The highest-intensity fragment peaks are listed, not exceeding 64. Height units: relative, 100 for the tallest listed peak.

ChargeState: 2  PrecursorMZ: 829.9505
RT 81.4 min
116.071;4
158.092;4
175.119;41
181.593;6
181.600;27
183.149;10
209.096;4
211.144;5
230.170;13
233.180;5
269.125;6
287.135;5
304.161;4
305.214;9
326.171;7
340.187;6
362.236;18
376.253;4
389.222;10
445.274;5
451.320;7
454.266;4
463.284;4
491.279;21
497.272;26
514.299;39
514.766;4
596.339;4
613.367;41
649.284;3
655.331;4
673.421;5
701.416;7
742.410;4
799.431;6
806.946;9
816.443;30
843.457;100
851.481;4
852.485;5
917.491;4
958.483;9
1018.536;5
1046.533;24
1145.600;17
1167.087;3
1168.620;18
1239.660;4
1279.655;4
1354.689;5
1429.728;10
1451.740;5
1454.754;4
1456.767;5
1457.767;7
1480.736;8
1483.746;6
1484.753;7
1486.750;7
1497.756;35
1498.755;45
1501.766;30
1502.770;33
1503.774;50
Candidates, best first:
1. (+304.21)-GT(+27.99)PLDTEVPLER (0.90)
Error: +1.0 ppm; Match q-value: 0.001; Order taken from the database: P3-L4, P9-L10
Ion assignments:
116.071;4 = ?
158.092;4 = y1-NH3
175.119;41 = y1
181.593;6 = ?
181.600;27 = ?
183.149;10 = int(PL-CO)
209.096;4 = ?
211.144;5 = int(PL)
230.170;13 = ?
233.180;5 = ?
269.125;6 = ?
287.135;5 = y2-NH3
304.161;4 = y2
305.214;9 = tag ion
326.171;7 = int(PLD)
340.187;6 = int(T(+27.99)PL)
362.236;18 = b1
376.253;4 = ?
389.222;10 = ?
445.274;5 = ?
451.320;7 = ?
454.266;4 = ?
463.284;4 = a2
491.279;21 = b2
497.272;26 = y4-NH3
514.299;39 = y4
514.766;4 = ?
596.339;4 = y5-NH3
613.367;41 = y5
649.284;3 = ?
655.331;4 = int(PLDTEV)
673.421;5 = a4
701.416;7 = b4
742.410;4 = y6
799.431;6 = ?
806.946;9 = ?
816.443;30 = b5
843.457;100 = y7
851.481;4 = ?
852.485;5 = ?
917.491;4 = b6
958.483;9 = y8
1018.536;5 = a7
1046.533;24 = b7
1145.600;17 = b8
1167.087;3 = ?
1168.620;18 = y10
1239.660;4 = ?
1279.655;4 = y11-H2O
1354.689;5 = ?
1429.728;10 = ?
1451.740;5 = ?
1454.754;4 = ?
1456.767;5 = ?
1457.767;7 = ?
1480.736;8 = ?
1483.746;6 = ?
1484.753;7 = ?
1486.750;7 = ?
1497.756;35 = ?
1498.755;45 = ?
1501.766;30 = ?
1502.770;33 = ?
1503.774;50 = ?

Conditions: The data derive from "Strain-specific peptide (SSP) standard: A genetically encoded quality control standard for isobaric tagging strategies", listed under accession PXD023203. Organism: Mus musculus. Experimental condition: material: liver; mixed channels: liver from 8 mouse strains (129S1/SvImJ, A/J, C57BL/6J, CAST/EiJ, NOD/ShiLtJ, NZO/HlLtJ, PWK/PhJ, WSB/EiJ). Proteolytic enzyme: trypsin. Spectra were acquired by HCD fragmentation; the instrument was Orbitrap Eclipse.